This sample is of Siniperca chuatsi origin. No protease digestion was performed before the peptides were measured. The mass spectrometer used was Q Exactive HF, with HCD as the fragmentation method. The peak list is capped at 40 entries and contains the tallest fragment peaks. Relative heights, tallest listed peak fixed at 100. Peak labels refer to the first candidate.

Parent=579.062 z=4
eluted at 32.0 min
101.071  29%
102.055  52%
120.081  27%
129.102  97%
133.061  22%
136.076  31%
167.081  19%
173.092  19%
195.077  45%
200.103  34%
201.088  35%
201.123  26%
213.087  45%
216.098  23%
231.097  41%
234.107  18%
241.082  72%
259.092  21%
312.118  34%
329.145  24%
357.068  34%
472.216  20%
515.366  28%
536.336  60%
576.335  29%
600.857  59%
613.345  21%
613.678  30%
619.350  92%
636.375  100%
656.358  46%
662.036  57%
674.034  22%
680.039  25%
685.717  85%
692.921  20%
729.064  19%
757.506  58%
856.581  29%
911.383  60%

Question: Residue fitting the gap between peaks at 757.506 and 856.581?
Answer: Subtraction gives 99.075, which matches the residue mass of valine (V) (99.068).

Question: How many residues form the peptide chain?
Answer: The peptide is 20 residues long.

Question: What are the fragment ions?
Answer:
515.366 y4
757.506 y6 +NK
856.581 y7 +V
536.336 y9++ +SQ
600.857 y10++ +E
636.375 y11++ +A
692.921 y12++ +I
576.335 y15+++ +RAD
619.350 y16+++ +E
662.036 y17+++ +Q
685.717 y18+++ +A
259.092 b2 +EE
129.102 y1-H2O
241.082 b2-H2O
312.118 b3-H2O
911.383 b8-H2O
102.055 a1
231.097 a2
173.092 int EA-CO
200.103 int AQ
201.088 int EA
216.098 int SQ
329.145 int EAQ
472.216 int ERAD
101.071 immonium Q

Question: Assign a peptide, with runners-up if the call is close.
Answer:
1. EEAQERADIAESQVNKLRVK (almost certain)